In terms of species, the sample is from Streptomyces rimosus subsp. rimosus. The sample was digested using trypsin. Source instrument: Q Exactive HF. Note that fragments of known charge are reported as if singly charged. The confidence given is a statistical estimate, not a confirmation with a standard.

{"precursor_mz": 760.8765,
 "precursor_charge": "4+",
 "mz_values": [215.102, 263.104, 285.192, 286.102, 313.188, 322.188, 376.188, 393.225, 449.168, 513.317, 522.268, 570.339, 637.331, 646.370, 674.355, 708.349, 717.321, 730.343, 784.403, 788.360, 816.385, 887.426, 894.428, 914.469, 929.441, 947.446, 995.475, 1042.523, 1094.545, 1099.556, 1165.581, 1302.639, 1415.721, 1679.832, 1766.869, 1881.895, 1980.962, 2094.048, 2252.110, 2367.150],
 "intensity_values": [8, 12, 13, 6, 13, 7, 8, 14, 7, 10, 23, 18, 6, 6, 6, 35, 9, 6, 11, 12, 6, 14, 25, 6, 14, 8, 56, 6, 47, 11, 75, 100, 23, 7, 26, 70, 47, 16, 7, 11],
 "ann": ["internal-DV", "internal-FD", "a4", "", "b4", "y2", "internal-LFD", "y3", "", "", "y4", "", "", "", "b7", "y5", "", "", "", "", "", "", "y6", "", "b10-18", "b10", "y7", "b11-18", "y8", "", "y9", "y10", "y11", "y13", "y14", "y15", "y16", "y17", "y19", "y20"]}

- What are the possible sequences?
  GAALFDVDGTLVDSTYLHAVTWWEAFR (confidence 99%)

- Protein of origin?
  Phosphoglycolate phosphatase (gph1, A0ABY3YVZ8), residues 5 to 31.

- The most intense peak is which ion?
  m/z 1302.639 is y10: the last 10 residues (HAVTWWEAFR), charge 1+.